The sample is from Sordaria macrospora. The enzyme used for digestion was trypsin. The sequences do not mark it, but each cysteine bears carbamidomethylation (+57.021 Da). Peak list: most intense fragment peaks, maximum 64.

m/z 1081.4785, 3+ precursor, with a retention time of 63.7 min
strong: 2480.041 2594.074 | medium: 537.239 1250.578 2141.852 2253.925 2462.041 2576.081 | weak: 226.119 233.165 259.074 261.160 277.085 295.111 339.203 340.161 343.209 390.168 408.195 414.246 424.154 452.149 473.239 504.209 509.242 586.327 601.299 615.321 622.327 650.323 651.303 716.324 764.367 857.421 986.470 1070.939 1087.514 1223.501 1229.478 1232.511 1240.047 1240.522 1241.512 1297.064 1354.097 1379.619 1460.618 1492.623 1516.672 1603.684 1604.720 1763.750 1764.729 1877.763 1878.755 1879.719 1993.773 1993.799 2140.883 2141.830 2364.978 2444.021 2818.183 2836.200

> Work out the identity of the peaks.
int. PQ = 226.12, a2 = 233.17, int. M[+15.9949]E-H2O = 259.07, b2 = 261.16, int. M[+15.9949]E = 277.09, int. FM[+15.9949] = 295.11, int. PQL = 339.20, int. NPQ = 340.16, y3 = 343.21, int. M[+15.9949]EI = 390.17, b3 = 408.20, y4 = 414.25, int. FM[+15.9949]E = 424.15, b4-CH4SO = 473.24, a4 = 509.24, b4 = 537.24, b5-CH4SO = 586.33, int. PQLFD = 601.30, y6 = 615.32, a5 = 622.33, b5 = 650.32, int. PQLFDD = 716.32, b6 = 764.37, y8 = 857.42, y9 = 986.47, y18²⁺ = 1070.94, y10 = 1087.51, y21²⁺ = 1240.05, b20-H2O²⁺ = 1241.51, y11 = 1250.58, y22²⁺ = 1297.06, y12 = 1379.62, y13 = 1516.67, y15 = 1763.75, y16 = 1878.76, y17 = 1993.80, y18 = 2140.88, y19 = 2253.93, y20-NH3 = 2364.98, y21-NH3 = 2462.04, y22-NH3 = 2576.08, y24-NH3 = 2818.18

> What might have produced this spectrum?
- LFM[+15.9949]EINPQLFDDCSHEYTENQSNAPAR (99%)

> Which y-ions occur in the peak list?
y3, y4, y6, y8, y9, y10, y11, y12, y13, y15, y16, y17, y18, y19, y21 and y22.

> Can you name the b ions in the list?
b2, b3, b4, b5 and b6.

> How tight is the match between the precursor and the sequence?
We calculate m/z 1081.4766, so the error is +1.7 ppm.

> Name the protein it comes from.
Serine/threonine-protein phosphatase 2A 56 kDa regulatory subunit (SMACR_02633, A0A8S9A3A6), residues 532 to 558.